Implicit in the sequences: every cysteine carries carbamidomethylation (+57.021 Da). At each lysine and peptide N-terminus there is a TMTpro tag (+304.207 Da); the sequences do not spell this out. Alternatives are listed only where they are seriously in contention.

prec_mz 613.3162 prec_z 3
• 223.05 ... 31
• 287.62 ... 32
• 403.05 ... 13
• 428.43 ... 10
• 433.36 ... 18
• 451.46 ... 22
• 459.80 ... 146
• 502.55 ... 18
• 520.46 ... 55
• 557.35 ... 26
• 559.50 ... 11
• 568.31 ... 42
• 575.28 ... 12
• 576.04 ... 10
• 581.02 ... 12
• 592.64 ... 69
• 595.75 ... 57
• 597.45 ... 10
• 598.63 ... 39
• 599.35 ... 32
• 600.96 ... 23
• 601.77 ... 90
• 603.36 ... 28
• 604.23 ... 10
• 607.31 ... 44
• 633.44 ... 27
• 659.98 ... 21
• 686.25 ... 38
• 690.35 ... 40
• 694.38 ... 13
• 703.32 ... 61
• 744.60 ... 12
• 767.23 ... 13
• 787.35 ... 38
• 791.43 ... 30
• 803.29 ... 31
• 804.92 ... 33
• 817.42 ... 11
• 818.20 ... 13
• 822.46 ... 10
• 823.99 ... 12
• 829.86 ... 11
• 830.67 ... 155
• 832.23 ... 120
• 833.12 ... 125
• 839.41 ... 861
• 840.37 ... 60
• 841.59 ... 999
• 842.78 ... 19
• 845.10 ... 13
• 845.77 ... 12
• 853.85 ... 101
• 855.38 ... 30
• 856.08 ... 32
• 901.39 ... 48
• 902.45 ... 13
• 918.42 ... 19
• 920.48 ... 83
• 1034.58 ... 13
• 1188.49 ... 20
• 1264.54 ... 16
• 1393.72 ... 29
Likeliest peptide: QSIGTENTEENRR [almost certain, 99%]
Modifications: only the fixed ones
Precursor error: +0.9 ppm
Share of listed intensity explained: 23%
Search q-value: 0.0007
Observed mass: 1836.927 Da
What each peak is: 223.05 y3^2+, 287.62 y4^2+, 459.80 y7^2+, 520.46 b2, 557.35 y4-NH3, 568.31 b8^2+, 603.36 y10^2+, 607.31 p-H2O^3+, 633.44 b3, 659.98 y11^2+, 686.25 y5-NH3, 690.35 b4, 787.35 y6-NH3, 791.43 b5, 832.23 b12^2+, 901.39 y7-NH3, 918.42 y7, 920.48 b6, 1188.49 y10-NH3, 1393.72 b10

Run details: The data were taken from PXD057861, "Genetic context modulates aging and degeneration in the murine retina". Sample origin: Mus musculus. Experimental condition: material: retina; mixed conditions: nine mouse strains at 4, 12 and 18 months, both sexes, plus pooled carrier channel. Proteins were cut into peptides with trypsin. MS2 spectra: CID, acquired on Orbitrap Eclipse. Fragments were measured at unit resolution, so match them within 0.5 m/z.